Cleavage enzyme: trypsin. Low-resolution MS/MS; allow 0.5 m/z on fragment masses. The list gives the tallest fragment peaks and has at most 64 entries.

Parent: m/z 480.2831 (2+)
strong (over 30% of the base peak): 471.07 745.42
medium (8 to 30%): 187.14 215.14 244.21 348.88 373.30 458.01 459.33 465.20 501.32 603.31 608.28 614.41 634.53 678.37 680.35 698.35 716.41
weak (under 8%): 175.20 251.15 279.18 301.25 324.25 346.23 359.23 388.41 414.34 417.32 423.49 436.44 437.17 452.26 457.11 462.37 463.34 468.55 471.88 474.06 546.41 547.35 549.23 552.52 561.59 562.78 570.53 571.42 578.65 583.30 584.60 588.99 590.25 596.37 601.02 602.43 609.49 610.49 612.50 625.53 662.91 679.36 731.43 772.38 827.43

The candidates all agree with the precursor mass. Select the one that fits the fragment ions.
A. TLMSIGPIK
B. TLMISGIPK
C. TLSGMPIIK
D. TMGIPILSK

TLMISGIPK, option B. The number of matched b and y ions is 8 for A, 13 for B, 6 for C and 1 for D.

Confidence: 99%
Interpreted peaks: {"a2+": 187.14, "b2+": 215.14, "y2+": 244.21, "b3+": 346.23, "y7++": 373.30, "y4+": 414.34, "b4+": 459.33, "precursor-H2O++": 471.07, "y5+": 501.32, "b5+": 546.41, "y6-H2O+": 596.37, "b6+": 603.31, "y6+": 614.41, "b7-H2O+": 698.35, "b7+": 716.41, "y7+": 745.42}